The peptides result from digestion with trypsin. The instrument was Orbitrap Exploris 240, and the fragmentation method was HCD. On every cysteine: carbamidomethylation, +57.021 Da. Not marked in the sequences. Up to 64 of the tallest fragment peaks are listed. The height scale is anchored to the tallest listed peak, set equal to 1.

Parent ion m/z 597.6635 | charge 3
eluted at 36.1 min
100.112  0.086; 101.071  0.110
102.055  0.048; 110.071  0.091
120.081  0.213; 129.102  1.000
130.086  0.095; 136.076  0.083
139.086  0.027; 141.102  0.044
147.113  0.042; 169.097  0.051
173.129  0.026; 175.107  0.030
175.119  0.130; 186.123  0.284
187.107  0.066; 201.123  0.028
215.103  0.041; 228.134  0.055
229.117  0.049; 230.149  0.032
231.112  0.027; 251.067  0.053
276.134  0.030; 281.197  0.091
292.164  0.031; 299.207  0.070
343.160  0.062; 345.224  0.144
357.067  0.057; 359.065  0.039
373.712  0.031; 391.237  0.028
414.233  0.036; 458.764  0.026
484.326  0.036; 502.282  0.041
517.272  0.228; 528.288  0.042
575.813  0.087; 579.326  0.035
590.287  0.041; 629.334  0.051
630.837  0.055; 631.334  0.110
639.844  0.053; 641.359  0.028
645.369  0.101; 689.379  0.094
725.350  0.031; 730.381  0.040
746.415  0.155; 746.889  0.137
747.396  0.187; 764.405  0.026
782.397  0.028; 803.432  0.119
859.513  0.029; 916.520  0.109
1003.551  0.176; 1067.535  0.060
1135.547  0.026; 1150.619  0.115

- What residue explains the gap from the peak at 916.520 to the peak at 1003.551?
  The gap equals 87.031 and corresponds to serine (S), which has a residue mass of 87.032.

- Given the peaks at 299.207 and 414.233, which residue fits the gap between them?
  With a residue mass of 115.027, aspartate (D) matches the gap of 115.026.

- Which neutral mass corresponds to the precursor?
  By the relation M = (m/z − 1.00728) × 3, M is 1789.969 Da.

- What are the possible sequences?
  GKLDVQFSGLTKGDAVR [almost certain]

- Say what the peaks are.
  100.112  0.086 unassigned; 101.071  0.110 Imm-Q
102.055  0.048 unassigned; 110.071  0.091 unassigned
120.081  0.213 Imm-F; 129.102  1.000 unassigned
130.086  0.095 unassigned; 136.076  0.083 unassigned
139.086  0.027 unassigned; 141.102  0.044 b3-18^2+
147.113  0.042 unassigned; 169.097  0.051 b2-17
173.129  0.026 unassigned; 175.107  0.030 unassigned
175.119  0.130 y1; 186.123  0.284 b2
187.107  0.066 DV-28 internal; 201.123  0.028 LD-28 internal
215.103  0.041 DV internal; 228.134  0.055 VQ internal
229.117  0.049 LD internal; 230.149  0.032 TK internal
231.112  0.027 unassigned; 251.067  0.053 unassigned
276.134  0.030 QF internal; 281.197  0.091 b3-18
292.164  0.031 unassigned; 299.207  0.070 b3
343.160  0.062 DVQ internal; 345.224  0.144 y3
357.067  0.057 unassigned; 359.065  0.039 unassigned
373.712  0.031 y7^2+; 391.237  0.028 unassigned
414.233  0.036 b4; 458.764  0.026 y9^2+
484.326  0.036 unassigned; 502.282  0.041 y10^2+
517.272  0.228 y5; 528.288  0.042 unassigned
575.813  0.087 y11^2+; 579.326  0.035 unassigned
590.287  0.041 unassigned; 629.334  0.051 unassigned
630.837  0.055 y12-18^2+; 631.334  0.110 y12-17^2+
639.844  0.053 y12^2+; 641.359  0.028 b6
645.369  0.101 y6; 689.379  0.094 y13^2+
725.350  0.031 unassigned; 730.381  0.040 unassigned
746.415  0.155 y7; 746.889  0.137 y14^2+
747.396  0.187 y14^2+ M+1; 764.405  0.026 unassigned
782.397  0.028 unassigned; 803.432  0.119 y15^2+
859.513  0.029 unassigned; 916.520  0.109 y9
1003.551  0.176 y10; 1067.535  0.060 unassigned
1135.547  0.026 unassigned; 1150.619  0.115 y11